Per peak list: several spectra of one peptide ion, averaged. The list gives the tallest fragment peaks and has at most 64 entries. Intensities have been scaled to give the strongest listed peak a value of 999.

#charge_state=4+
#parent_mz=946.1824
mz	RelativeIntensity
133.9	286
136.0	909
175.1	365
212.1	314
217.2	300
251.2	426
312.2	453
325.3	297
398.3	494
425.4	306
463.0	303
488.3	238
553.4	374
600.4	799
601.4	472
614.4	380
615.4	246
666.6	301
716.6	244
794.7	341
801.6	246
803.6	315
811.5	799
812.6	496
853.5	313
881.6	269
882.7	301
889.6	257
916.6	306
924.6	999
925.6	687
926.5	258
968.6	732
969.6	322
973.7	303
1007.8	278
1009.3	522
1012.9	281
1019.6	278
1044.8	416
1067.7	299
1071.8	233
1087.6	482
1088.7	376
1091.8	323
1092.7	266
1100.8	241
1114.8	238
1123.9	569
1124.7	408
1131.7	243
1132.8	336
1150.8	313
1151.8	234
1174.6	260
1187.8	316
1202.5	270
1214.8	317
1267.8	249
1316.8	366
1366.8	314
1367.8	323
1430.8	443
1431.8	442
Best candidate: IHFMAPNIYC[+57.0215]C[+57.0215]GAGTAADTEAVTDM[+15.9949]VSSQ[+0.9840]LQLHR (0.70); or IHFMAPN[+0.9840]IYC[+57.0215]C[+57.0215]GAGTAADTEAVTDM[+15.9949]VSSQLQLHR (0.25)
The fragments leave the site open.
Assignments (best match): 136.0 (Y immonium), 175.1 (y1), 251.2 (b2), 312.2 (y2), 398.3 (b3), 425.4 (y3), 463.0 (b8(2+)), 553.4 (y4), 600.4 (b5), 666.6 (y5), 716.6 (y12(2+)), 801.6 (y14(2+)), 811.5 (b7), 812.6 (b7+i), 882.7 (y7), 916.6 (y16(2+)), 924.6 (b8), 925.6 (b8+i), 969.6 (y8), 1087.6 (b9), 1088.7 (b9+i), 1431.8 (y12)

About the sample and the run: Sampled organism(s): Zea mays. Tandem mass spectra were obtained by HCD. MS2 resolution: low (0.5 m/z tolerance).